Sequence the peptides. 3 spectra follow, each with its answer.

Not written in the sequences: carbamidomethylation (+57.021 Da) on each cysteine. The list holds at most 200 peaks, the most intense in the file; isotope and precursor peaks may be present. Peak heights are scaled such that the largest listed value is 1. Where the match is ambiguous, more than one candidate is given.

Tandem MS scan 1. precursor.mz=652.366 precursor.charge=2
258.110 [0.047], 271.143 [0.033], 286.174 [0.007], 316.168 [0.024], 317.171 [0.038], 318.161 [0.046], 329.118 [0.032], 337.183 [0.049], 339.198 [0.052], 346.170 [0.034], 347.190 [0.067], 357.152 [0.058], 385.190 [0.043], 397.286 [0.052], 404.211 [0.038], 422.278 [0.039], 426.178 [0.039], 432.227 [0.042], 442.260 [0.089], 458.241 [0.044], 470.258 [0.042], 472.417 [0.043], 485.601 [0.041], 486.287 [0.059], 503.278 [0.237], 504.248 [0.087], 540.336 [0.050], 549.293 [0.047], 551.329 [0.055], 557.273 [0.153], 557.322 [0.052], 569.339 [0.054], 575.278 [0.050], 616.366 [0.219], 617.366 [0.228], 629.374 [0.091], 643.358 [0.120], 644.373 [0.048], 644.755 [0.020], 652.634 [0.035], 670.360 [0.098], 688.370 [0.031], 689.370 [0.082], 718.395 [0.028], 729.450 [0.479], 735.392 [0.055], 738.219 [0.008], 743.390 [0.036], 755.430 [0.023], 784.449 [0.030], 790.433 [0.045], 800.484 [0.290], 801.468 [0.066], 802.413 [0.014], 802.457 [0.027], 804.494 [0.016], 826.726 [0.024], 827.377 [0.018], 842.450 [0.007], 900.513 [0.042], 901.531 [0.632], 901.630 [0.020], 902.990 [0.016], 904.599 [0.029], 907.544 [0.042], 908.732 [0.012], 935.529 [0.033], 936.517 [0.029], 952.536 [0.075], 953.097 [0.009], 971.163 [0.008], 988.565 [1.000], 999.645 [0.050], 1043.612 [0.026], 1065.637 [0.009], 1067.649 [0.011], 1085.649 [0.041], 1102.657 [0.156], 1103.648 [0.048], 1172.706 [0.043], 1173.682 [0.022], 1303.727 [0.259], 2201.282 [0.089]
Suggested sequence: MALSTAILVGEAK, 99%
Molecular formula: C57H102N14O18S
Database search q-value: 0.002
Species: Mus musculus
Assignments:
347.190: y3 +EAK
404.211: y4 +G
503.278: y5 +V
616.366: y6 +L
729.450: y7 +I
800.484: y8 +A
901.531: y9 +T
988.565: y10 +S
551.329: y11++ +L
1172.706: y12 +A
316.168: b3 +MAL
504.248: b5 +ST
575.278: b6 +A
688.370: b7 +I
801.468: b8 +L
900.513: b9 +V
442.260: y9-H2O++
385.190: b4-H2O
557.273: b6-H2O
670.360: b7-H2O
643.358: precursor-H2O++
1303.727: precursor
258.110: internal GEA
286.174: internal TAI

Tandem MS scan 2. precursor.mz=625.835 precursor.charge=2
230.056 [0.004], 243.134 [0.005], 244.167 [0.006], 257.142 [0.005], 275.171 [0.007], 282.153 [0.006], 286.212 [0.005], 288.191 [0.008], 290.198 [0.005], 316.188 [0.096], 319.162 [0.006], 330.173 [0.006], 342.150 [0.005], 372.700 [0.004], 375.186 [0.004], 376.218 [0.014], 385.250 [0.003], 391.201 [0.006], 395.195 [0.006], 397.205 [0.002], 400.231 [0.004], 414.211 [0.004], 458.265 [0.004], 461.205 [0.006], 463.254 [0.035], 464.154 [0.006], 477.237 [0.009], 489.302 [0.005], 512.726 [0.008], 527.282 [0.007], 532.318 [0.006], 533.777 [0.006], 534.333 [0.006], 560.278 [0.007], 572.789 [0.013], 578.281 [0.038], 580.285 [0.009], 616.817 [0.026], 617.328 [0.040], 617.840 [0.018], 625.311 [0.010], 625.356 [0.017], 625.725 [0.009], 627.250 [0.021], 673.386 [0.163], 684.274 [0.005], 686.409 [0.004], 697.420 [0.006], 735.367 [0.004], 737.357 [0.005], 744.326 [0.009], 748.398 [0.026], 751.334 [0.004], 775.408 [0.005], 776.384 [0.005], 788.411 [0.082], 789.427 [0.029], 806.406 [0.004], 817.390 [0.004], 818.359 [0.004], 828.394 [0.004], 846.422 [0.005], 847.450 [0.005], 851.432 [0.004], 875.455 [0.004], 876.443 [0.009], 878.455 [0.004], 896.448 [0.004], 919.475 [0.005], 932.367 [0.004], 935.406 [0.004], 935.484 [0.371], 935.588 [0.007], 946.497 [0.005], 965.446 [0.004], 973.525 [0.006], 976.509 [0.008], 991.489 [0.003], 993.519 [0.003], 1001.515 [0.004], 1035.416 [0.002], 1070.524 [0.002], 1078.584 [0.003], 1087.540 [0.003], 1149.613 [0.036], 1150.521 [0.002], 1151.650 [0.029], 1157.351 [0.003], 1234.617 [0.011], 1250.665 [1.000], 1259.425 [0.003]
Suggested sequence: TK(hib)FDPSLTQK, 90%
Molecular formula: C56H91N13O19
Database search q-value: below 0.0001
Species: Mus musculus
Assignments:
275.171: y2 +QK
376.218: y3 +T
489.302: y4 +L
673.386: y6 +PS
788.411: y7 +D
935.484: y8 +F
1149.613: y9 +K(hib)
316.188: b2 +TK(hib)
463.254: b3 +F
578.281: b4 +D
875.455: b7 +PSL
288.191: a2
847.450: a7
1250.665: precursor
527.282: internal PSLTQ

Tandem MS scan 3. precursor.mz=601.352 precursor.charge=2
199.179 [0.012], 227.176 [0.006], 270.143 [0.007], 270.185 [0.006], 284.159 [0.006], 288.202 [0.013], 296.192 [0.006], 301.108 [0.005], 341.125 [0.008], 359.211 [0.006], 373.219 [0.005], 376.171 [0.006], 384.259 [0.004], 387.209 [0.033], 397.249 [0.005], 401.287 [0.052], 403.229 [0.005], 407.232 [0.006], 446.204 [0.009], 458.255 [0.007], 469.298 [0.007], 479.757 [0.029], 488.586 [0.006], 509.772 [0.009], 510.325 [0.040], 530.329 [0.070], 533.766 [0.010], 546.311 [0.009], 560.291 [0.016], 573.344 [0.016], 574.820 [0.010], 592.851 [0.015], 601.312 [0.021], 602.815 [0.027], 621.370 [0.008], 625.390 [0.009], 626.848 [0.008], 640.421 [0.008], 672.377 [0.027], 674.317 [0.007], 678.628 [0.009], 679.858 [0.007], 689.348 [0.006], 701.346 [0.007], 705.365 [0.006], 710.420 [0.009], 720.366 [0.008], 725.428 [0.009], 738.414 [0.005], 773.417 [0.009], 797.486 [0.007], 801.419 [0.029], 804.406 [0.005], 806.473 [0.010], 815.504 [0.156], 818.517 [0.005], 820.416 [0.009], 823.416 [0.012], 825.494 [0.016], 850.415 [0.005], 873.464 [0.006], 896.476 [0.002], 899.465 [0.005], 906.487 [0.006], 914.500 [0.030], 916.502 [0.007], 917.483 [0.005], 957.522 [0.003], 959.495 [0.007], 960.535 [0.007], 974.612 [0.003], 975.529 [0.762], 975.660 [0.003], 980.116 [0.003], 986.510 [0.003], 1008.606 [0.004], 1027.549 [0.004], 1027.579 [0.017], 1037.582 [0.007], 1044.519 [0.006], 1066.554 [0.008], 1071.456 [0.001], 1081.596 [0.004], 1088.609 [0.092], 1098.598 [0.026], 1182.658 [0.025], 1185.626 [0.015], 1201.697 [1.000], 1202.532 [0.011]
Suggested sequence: LICK(hib)AELIR, 85%
Molecular formula: C53H96N14O15S
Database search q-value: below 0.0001
Species: Mus musculus
Assignments:
288.202: y2 +IR
401.287: y3 +L
530.329: y4 +E
815.504: y6 +K(hib)A
975.529: y7 +C
1088.609: y8 +I
227.176: b2 +LI
387.209: b3 +C
672.377: b5 +K(hib)A
801.419: b6 +E
914.500: b7 +L
1027.579: b8 +I
384.259: y3-NH3
797.486: y6-H2O
957.522: y7-H2O
479.757: y7-NH3++
896.476: b7-H2O
199.179: a2
359.211: a3
773.417: a6
1201.697: precursor
446.204: internal CK(hib)A

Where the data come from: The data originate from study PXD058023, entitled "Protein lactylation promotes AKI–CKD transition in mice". Source organism: Mus musculus. The digesting enzyme was trypsin. These spectra were measured on timsTOF Pro. Fragments with a clear isotope pattern were recalculated as singly charged ions.